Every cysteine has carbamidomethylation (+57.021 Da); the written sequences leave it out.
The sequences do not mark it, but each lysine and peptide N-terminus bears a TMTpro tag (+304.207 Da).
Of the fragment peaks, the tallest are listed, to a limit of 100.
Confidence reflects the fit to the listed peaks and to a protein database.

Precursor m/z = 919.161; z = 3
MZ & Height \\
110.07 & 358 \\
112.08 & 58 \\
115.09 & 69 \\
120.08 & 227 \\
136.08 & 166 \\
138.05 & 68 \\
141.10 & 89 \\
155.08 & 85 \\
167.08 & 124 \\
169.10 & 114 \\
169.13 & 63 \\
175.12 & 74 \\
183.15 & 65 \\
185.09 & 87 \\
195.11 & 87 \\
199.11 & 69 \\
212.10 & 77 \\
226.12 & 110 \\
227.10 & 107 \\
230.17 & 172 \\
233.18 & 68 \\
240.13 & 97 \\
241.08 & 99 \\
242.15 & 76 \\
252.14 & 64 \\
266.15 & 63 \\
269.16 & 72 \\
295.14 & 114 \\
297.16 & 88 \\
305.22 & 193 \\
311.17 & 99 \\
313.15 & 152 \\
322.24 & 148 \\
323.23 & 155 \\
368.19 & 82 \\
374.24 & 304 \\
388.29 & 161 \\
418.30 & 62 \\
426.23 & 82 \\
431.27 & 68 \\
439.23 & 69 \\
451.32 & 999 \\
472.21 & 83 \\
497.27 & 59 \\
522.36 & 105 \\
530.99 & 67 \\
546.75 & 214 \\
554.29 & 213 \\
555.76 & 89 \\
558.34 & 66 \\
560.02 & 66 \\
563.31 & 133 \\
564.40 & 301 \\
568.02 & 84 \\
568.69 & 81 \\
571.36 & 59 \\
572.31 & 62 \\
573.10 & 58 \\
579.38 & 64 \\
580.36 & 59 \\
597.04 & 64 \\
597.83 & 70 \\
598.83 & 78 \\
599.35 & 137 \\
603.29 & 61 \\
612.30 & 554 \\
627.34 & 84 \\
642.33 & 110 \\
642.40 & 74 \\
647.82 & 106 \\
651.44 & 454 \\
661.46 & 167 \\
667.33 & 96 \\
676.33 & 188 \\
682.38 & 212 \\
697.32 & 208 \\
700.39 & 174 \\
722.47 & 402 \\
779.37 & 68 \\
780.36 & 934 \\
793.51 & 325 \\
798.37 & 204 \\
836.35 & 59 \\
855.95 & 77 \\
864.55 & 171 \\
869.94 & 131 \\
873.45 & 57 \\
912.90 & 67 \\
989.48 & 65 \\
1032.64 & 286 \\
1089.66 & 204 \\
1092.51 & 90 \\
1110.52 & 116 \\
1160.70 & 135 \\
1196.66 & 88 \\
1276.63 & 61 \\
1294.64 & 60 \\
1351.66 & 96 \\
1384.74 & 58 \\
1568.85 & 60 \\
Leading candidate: S(ph)PQTPSQLAGMLAGPAAAASIK
Assignment confidence: 0.99
Residues whose order the peaks leave open: P2-Q3, P5-Q7, L8-A9, M11-L12, P15-A16
Peak assignments:
mz,ion
451.32,y(1)
780.36,b(4)-H2O
651.44,y(3)
722.47,y(4)
793.51,y(5)
564.40,y(2)
1032.64,y(8)
554.29,PSQLAG internal
697.32,b(3)
1089.66,y(9)
798.37,b(4)
305.22,cleaved tag
700.39,b(4)-H3PO4
864.55,y(6)
313.15,PSQ internal
599.35,b(3)-H3PO4
1160.70,y(10)
167.08,PS-H2O internal
1110.52,b(7)
295.14,PSQ-H2O internal
169.10,PA internal
226.12,PQ internal
311.17,PAAA internal
240.13,PAA internal
1351.66,b(10)
1092.51,b(7)-H2O
141.10,PA-CO internal
1196.66,b(9)-H3PO4
297.16,AGPA internal
185.09,PS internal
155.08,GP internal
472.21,b(1)
426.23,PSQL internal
242.15,QL internal
199.11,TP internal
1276.63,b(9)-H2O
1294.64,b(9)
1568.85,b(13)-H3PO4
497.27,PSQLA internal

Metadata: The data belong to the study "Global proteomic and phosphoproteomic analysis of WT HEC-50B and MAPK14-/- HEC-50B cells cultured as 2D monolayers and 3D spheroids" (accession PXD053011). Sample species: Homo sapiens. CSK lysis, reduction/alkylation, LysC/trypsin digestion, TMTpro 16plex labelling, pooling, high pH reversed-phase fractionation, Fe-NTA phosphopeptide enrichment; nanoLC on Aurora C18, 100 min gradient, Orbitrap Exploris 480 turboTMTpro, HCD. The sample: strain: HEC-50B; material: cells; time: 12 days culture; extract: phosphopeptides (Fe-NTA enrichment); mixed conditions: wild type and MAPK14 knockout, 2D monolayer and 3D spheroid; fraction: 2. Digestion enzyme: trypsin. Fragmentation was carried out by HCD, with Orbitrap Exploris 480 as the instrument.